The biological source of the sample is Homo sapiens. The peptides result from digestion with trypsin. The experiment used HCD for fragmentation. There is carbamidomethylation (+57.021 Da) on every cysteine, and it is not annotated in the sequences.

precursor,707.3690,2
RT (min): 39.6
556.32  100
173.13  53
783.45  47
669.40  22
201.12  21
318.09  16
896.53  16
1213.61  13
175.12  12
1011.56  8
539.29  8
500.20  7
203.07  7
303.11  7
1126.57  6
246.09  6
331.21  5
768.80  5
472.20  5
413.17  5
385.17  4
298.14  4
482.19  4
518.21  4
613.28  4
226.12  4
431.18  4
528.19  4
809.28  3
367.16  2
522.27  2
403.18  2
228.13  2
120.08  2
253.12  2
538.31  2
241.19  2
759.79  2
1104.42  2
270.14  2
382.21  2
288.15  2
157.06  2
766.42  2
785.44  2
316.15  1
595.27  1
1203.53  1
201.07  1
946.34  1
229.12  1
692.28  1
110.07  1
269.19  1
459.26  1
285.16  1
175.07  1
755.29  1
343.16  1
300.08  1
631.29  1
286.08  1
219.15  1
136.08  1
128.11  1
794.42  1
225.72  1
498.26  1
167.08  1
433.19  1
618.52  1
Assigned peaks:
- 173.13: a2
- 175.07: int SD-CO
- 175.12: y1
- 201.12: b2
- 203.07: int SD
- 226.12: int PQ
- 228.13: int IN
- 229.12: int N(deam)I
- 270.14: b3-H2O
- 285.16: int QGV
- 288.15: b3
- 298.14: int LSD-H2O
- 300.08: int SDN(deam)-H2O
- 316.15: int LSD
- 318.09: int SDN(deam)
- 331.21: y3
- 343.16: int N(deam)IN
- 382.21: int PQGV
- 385.17: b4-H2O
- 403.18: b4
- 431.18: int LSDN(deam)
- 459.26: y4
- 500.20: b5-H2O
- 518.21: b5
- 539.29: y5-NH3
- 556.32: y5
- 613.28: b6-H2O
- 631.29: b6
- 669.40: y6
- 766.42: y7-NH3
- 783.45: y7
- 896.53: y8
- 1011.56: y9
- 1126.57: y10
- 1213.61: y11
Proposed peptides:
* SLSDN(deam)INLPQGVR | firm
Mods: deamidation on N5; Molecular formula: C59H100N18O22; Monoisotopic mass: 1412.7260 Da; Matched intensity: 83%; Bond coverage: 10 of 12; From protein: Neuronal migration protein doublecortin (DCX, O43602); Species: Homo sapiens